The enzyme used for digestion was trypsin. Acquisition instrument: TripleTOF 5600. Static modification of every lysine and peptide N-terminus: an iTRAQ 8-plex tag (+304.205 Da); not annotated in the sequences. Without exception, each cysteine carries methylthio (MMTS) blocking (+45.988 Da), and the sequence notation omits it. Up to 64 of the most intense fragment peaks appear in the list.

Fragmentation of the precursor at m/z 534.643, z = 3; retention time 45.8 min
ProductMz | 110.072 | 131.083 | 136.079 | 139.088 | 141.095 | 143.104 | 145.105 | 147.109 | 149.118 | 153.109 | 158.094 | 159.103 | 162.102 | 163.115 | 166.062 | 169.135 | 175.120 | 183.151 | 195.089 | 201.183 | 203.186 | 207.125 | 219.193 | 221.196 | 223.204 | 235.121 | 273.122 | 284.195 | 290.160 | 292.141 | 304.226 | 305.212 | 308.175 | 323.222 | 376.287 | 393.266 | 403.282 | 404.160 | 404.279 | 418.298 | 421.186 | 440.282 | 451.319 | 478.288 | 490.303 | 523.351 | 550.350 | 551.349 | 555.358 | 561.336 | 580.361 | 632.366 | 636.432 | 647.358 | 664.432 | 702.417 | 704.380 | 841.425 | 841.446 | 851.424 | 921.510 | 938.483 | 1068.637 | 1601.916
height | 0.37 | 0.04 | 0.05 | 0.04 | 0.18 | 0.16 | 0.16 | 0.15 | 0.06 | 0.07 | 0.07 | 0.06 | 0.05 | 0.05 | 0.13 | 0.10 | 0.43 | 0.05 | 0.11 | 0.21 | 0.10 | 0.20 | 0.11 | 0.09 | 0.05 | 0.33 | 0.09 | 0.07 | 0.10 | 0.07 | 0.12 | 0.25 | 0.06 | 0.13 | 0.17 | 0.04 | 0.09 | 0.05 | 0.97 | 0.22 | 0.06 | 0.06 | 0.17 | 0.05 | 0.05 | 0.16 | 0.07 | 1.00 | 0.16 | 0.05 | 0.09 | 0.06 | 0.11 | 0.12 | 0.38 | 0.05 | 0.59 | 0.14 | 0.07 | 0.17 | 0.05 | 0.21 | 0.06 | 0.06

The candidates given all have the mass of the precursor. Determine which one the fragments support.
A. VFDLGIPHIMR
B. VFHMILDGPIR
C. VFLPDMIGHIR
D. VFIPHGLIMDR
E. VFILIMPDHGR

D, which is VFIPHGLIMDR. The matched b and y ions number 3 for A, 3 for B, 6 for C, 11 for D and 5 for E.

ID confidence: 0.99
Fragment annotation: y1 (175.120), y3 (421.186), y5 (647.358), y6 (704.380), y7 (841.425), y8 (938.483), b1 (404.279), b2 (551.349), b3 (664.432), b6²⁺ (478.288), b7 (1068.637), y1-NH3 (158.094), y2-NH3 (273.122), y3-NH3 (404.160), a1 (376.287), a2 (523.351), a3 (636.432), parent (1601.916), internal HG (195.089), internal GLI (284.195), internal PHG (292.141), immonium H (110.072), intact tag (305.212)